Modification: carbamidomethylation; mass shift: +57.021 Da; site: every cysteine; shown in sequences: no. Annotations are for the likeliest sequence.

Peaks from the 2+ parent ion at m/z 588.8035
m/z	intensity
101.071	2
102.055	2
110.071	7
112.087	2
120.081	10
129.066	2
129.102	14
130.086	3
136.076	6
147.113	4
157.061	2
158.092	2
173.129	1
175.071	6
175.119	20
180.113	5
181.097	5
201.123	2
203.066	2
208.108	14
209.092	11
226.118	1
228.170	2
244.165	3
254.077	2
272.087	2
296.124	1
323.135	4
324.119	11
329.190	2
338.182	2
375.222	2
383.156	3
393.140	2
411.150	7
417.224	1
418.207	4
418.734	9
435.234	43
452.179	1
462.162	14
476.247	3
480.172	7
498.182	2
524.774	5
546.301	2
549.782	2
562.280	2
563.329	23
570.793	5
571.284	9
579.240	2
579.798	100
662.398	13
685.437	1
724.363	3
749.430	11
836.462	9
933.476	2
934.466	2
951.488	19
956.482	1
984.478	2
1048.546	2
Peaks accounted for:
a1 101.071
Imm-R-NH3 112.087
Imm-Y 136.076
int SS-H2O 157.061
y1-NH3 158.092
int SS 175.071
y1 175.119
int DS 203.066
b2-H2O 208.108
b2-NH3 209.092
b2 226.118
int VK 228.170
b3-H2O 323.135
b3-NH3 324.119
y2 338.182
y6(2+) 375.222
b4-NH3 411.150
y3-H2O 417.224
y3-NH3 418.207
y7(2+) 418.734
y3 435.234
y8(2+) 476.247
b5-NH3 498.182
y9(2+) 524.774
y4-NH3 546.301
y4 563.329
precursor-H2O(2+) 579.798
y5 662.398
b7-H2O 724.363
y6 749.430
y7 836.462
y8-H2O 933.476
y8-NH3 934.466
y8 951.488
b9-H2O 984.478
y9 1048.546
Candidate sequences:
1) QPDSSVKPYR, confident, 99%
Formula: C51H81N15O17; Matched intensity: 75%; Bond coverage: 9 of 9; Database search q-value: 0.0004; Protein match: Fibrinogen beta chain (FGB, P02675); Specificity: one end was not made by the enzyme

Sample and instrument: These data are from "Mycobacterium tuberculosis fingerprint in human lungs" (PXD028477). Organisms in this study: Homo sapiens and Mycobacterium tuberculosis H37Rv. Conditions of this sample: material: exhaled breath condensate; extract: total protein, trypsin digest. Proteins were cut into peptides with trypsin. The spectra were recorded on Q Exactive HF-X.